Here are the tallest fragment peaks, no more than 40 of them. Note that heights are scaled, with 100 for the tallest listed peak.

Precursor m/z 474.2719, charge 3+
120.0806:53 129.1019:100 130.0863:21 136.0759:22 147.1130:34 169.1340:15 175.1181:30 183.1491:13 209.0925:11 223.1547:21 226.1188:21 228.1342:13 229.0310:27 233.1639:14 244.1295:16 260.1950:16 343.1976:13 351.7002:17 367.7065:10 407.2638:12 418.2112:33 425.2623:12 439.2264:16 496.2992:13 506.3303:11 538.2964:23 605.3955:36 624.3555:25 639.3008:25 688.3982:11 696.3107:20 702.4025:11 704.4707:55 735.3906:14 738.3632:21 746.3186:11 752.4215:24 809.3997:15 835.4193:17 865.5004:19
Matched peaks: {"175.1181": "y1", "425.2623": "y3", "496.2992": "y4", "624.3555": "y5", "752.4215": "y6", "865.5004": "y7", "735.3906": "y6-NH3", "439.2264": "b4-H2O", "538.2964": "b5-H2O"}
Assignment: QTVQVIQQALHR
How sure: 0.98
PTMs: none; Chemical formula: C61H105N21O18; Precursor error: -0.5 ppm; Backbone bonds with an ion: 6 of 11; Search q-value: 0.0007; Precursor neutral mass: 1419.794 Da
Apparently also in the isolation window: DKVVVFLK, 2+, precursor 474.30. Ions: y1 147.1130, b2 244.1295, y2 260.1950, b3 343.1976, y3 407.2638, y4 506.3303, b6 688.3982, y6 704.4707

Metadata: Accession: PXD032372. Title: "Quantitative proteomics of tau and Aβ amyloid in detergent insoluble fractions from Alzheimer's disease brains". organism=Homo sapiens. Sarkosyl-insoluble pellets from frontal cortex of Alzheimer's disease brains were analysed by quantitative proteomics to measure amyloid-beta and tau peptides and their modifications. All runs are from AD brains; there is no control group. Recorded for this sample: material: frontal cortex; clinical group: Alzheimer's disease. The peptides come from proteins digested with trypsin. Acquisition details: instrument Orbitrap Eclipse, fragmentation HCD.